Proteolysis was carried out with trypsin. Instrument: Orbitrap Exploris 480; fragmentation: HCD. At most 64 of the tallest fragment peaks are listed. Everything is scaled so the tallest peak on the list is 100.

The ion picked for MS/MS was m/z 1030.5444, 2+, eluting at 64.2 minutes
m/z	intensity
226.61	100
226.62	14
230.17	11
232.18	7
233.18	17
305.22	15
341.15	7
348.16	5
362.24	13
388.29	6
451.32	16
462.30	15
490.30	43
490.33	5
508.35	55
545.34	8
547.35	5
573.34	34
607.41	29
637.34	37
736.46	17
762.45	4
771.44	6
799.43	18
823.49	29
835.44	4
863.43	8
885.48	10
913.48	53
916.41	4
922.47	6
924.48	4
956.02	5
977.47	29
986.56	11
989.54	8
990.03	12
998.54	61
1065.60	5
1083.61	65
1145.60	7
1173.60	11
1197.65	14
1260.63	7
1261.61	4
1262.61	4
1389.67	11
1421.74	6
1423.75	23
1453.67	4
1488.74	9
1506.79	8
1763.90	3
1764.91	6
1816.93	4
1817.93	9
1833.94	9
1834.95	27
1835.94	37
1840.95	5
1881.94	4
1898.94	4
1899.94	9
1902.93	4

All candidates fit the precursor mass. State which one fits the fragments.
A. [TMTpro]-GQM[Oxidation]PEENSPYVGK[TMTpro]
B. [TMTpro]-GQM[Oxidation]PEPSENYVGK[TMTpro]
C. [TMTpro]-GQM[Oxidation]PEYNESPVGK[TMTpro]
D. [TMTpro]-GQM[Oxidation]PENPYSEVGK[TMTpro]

Candidate D.

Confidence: high, 99%
What each peak is: intact tag = 305.22, int PEN = 341.15, int PYS = 348.16, b1 = 362.24, y1 = 451.32, a2 = 462.30, b2 = 490.30, y2-H2O = 490.33, y2 = 508.35, b3-CH4SO = 573.34, y3 = 607.41, b3 = 637.34, y4 = 736.46, b5-CH4SO = 799.43, y5 = 823.49, a5 = 835.44, b5 = 863.43, b6-CH4SO = 913.48, b6 = 977.47, y6 = 986.56, parent-CH4SO 2+ = 998.54, y7-H2O = 1065.60, y7 = 1083.61, b8-CH4SO = 1173.60, y8 = 1197.65, b9-CH4SO = 1260.63, b10-CH4SO = 1389.67, y10 = 1423.75, b10 = 1453.67, b11-CH4SO = 1488.74, y11-CH4SO = 1506.79